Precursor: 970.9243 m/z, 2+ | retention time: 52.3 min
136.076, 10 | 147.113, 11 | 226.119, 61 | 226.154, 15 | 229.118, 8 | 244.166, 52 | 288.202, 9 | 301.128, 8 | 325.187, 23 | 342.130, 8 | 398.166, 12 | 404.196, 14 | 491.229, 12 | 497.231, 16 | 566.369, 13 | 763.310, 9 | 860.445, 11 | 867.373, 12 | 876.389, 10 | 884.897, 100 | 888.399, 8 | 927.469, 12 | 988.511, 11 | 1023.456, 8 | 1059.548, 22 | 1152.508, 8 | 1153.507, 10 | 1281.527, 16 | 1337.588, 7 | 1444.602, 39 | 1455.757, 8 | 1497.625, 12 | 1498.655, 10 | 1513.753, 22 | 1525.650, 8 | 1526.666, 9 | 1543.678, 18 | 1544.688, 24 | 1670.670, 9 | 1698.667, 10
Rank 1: GDPQVYEELFSYSC(+57.02)PK with a sodium ion in place of a proton (+21.982 Da) (unlocalised)
Certainty: 90%
Protein match: Eukaryotic translation initiation factor 3 subunit L (EIF3L, Q9Y262); Position in protein: 404-419; Protein's organism: Homo sapiens; Observed mass: 1939.834 Da
Fragment ions:
  136.076 imm(Y)
  147.113 y1
  226.119 internal-PQ
  226.154 y2-H2O
  244.166 y2
  325.187 internal-PQV
  398.166 b4
  404.196 y3
  491.229 y4
  497.231 b5
  876.389 y14-NH3²⁺
  884.897 y14²⁺
  888.399 y7
  1152.508 y9
  1153.507 y9 iso1
  1281.527 y10
  1444.602 y11
  1525.650 y12-H2O
  1526.666 y12-NH3
  1543.678 y12
  1544.688 y12 iso1

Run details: The sample was taken from Homo sapiens. Paclitaxel-arrested 293T cells lysed, anti-FLAG immunoprecipitation, SDS-PAGE, in-gel tryptic digestion; nano-LC C18 120 min gradient, Q Exactive HF-X DDA, ion trap CID MS/MS; Sequest HT/Proteome Discoverer and SAINT scoring. Sample conditions: strain: HEK293T; material: cells; treatment: paclitaxel (mitotic arrest); time: mitosis; medium: DMEM with 10% fetal bovine serum; extract: anti-FLAG immunoprecipitation, in-gel digest. The enzyme used for digestion was trypsin. Method used for fragmentation: HCD.